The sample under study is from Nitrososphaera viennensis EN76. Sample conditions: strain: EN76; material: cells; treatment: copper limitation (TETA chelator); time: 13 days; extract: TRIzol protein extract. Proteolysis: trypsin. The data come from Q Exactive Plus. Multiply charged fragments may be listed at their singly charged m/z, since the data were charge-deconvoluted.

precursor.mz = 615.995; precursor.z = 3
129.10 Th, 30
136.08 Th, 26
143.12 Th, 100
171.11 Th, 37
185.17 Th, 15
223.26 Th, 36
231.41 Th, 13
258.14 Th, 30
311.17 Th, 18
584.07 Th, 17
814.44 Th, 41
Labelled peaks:
y7 814.44
b2 +VA 171.11
b3 +S 258.14
y1-18 129.10
b4-18 311.17
a2 143.12
imm Y 136.08
Plausible peptides:
1. VASAVLYEQADGRPLEK (60%)
2. none of these (40%)
Observed mass: 1844.963 Da